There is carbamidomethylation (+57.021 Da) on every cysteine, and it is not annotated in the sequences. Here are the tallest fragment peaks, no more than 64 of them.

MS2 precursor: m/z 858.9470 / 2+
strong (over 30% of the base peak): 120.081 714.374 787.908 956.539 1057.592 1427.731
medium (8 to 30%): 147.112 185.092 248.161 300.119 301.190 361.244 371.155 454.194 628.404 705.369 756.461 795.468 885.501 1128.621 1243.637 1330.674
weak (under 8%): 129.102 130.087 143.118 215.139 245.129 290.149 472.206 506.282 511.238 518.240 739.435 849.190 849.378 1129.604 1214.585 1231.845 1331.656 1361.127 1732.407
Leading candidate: AAFPSDATAEQGPILTK
Confidence: confident, 99%
Mods: none
Chemical formula: C76H121N19O26
Calculated mass: 1715.8730 Da
Precursor mass error: +3.7 ppm
Backbone bonds with an ion: 13 of 16
Residues the ladder does not order: G12-I14
Fragment ions: 147.112 (y1), 248.161 (y2), 361.244 (y3), 628.404 (y6), 756.461 (y7), 885.501 (y8), 956.539 (y9), 1057.592 (y10), 1128.621 (y11), 1243.637 (y12), 1330.674 (y13), 1427.731 (y14), 714.374 (y14++), 787.908 (y15++), 290.149 (b3), 129.102 (y1-H2O), 130.087 (y1-NH3), 739.435 (y7-NH3), 705.369 (y14-H2O++), 185.092 (int PS), 215.139 (int LT), 245.129 (int FP), 300.119 (int PSD), 371.155 (int PSDA), 472.206 (int PSDAT), 120.081 (immonium F)

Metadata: The material is from Homo sapiens. Recorded for this sample: material: colorectal tissue, microdissected cells (FFPE); clinical group: normal mucosa. The spectra were recorded with HCD fragmentation.